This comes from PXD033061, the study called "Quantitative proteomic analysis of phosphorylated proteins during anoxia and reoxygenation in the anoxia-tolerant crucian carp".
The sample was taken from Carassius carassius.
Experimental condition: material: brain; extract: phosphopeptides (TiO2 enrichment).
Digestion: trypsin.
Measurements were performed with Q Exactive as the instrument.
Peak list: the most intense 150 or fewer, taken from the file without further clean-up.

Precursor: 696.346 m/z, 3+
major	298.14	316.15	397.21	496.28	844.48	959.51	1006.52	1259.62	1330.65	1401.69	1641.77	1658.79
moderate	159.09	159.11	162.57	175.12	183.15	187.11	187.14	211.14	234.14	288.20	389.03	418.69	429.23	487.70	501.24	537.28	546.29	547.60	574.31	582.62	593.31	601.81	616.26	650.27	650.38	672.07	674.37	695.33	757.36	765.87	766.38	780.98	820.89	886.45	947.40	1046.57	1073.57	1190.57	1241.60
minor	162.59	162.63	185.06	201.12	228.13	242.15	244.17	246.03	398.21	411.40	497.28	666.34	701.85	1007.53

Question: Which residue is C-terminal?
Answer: R, arginine.

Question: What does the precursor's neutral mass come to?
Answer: 2086.016 Da, calculated as (m/z − 1.00728) × 3.

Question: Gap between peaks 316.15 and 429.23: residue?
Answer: Subtraction gives 113.08, which matches the residue mass of leucine or isoleucine (L/I) (113.08).

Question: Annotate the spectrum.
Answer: 175.12 y1, 185.06 b2-H2O, 201.12 int(SL), 242.15 int(IQ), 288.20 y2, 298.14 b3-H2O, 316.15 b3, 429.23 b4, 537.28 y9++, 546.29 y4, 601.81 y10++, 674.37 y5, 757.36 b7, 765.87 y14++, 820.89 y15-H2O++, 844.48 y7, 886.45 y16++, 959.51 y8, 1073.57 y9, 1241.60 y11-H2O, 1259.62 y11, 1330.65 y12, 1401.69 y13, 1641.77 y15-NH3, 1658.79 y15

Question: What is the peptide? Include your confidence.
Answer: DSLIQEAAGENN[Deamidated]GLKEEIR
ID confidence: 99%

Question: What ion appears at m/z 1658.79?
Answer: m/z 1658.79 is labelled y15, which refers to the last 15 residues (QEAAGENNGLKEEIR), charge 1+.